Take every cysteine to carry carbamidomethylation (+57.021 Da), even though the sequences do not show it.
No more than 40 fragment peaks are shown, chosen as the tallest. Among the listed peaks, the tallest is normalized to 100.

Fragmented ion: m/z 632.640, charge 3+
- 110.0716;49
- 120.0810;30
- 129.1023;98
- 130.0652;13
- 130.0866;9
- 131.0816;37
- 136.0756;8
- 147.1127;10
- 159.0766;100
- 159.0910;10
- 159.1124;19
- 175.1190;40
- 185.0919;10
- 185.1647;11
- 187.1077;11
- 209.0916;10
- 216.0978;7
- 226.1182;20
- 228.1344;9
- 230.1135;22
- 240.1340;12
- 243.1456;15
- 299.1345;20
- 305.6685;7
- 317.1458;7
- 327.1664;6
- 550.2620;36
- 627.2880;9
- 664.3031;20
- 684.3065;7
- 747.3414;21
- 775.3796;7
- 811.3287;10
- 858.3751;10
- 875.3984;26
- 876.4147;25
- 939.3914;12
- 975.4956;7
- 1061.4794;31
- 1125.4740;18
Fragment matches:
- 131.0816: a2
- 136.0756: imm Y
- 159.0766: b2
- 159.0910: imm W
- 159.1124: int. SV-CO
- 175.1190: y1
- 187.1077: int. SV
- 216.0978: int. GAS
- 228.1344: int. LN
- 230.1135: b3
- 243.1456: int. NK
- 299.1345: b4-H2O
- 317.1458: b4
- 550.2620: y4
- 627.2880: y9^2+
- 664.3031: y5
- 684.3065: y10^2+
- 747.3414: y6-CH4SO
- 811.3287: y6
- 875.3984: y7-CH4SO
- 939.3914: y7
- 1061.4794: y8-CH4SO
- 1125.4740: y8
Proposed peptide: TGASVLNKWQM[+15.9949]NPYDR
Conf.: 0.99
Mods: oxidation on M11
Chemical formula: C82H126N24O26S
Monoisotopic mass: 1894.8996 Da
Share of listed intensity explained: 60%
Bond coverage: 11 of 15
Protein: ATP-dependent RNA helicase DDX1 (DDX1, Q92499)
Protein positions: 83-98
Stretches of unproven order: T1-G2, V5-L6, P13-D15

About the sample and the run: The sample analysed here came from Homo sapiens. The sample: material: primary fibroblasts; treatment: untreated control; extract: nuclear protein fraction; method: LC-MS/MS Q Exactive, data-dependent, label-free. The proteins were cleaved with trypsin. How were the ions fragmented? By HCD.